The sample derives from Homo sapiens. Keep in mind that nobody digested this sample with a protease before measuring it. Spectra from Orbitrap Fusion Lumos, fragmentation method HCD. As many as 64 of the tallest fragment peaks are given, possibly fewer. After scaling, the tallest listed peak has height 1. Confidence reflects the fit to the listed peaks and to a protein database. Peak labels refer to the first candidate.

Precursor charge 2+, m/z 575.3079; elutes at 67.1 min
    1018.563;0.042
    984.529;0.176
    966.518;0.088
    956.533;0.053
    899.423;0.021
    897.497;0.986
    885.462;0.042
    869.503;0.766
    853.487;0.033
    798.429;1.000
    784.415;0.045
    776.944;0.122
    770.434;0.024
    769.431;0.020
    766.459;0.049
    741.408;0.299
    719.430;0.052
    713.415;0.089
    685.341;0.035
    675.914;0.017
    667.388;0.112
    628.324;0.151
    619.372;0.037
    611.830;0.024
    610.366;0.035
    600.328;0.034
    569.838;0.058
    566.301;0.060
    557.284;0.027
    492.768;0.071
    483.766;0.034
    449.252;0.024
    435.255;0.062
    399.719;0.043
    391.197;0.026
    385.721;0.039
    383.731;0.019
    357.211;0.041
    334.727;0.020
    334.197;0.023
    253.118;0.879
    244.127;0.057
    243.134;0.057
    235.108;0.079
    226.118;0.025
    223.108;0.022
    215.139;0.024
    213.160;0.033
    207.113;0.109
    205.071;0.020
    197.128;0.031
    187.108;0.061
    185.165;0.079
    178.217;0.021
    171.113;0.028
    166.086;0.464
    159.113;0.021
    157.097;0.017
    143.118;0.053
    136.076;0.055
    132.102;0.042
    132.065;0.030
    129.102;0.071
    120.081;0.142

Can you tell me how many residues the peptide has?
The peptide is 11 residues long.

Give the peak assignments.
166.09  y1
253.12  y2
1018.56  y10
557.28  b5
628.32  b6
741.41  b7
798.43  b8
399.72  b8++
897.50  b9
449.25  b9++
984.53  b10
492.77  b10++
235.11  y2-H2O
391.20  y4-H2O
966.52  b10-H2O
483.77  b10-H2O++
600.33  a6
713.42  a7
770.43  a8
869.50  a9
956.53  a10
566.30  precursor-H2O++
129.10  GV-CO internal
143.12  LG-CO internal
157.10  GV internal
159.11  VS-CO internal
171.11  LG internal
187.11  VS internal
226.12  TAA-H2O internal
244.13  TAA internal
357.21  TAAL internal
610.37  PRTAAL internal
120.08  imm F

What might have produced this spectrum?
MPRTAALGVSF - 0.99

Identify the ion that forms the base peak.
The m/z 798.429 peak is b8, meaning the first 8 residues (MPRTAALG), charge 1+.

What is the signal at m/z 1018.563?
The peak at m/z 1018.563 is assigned to y10, which represents the last 10 residues (PRTAALGVSF), charge 1+.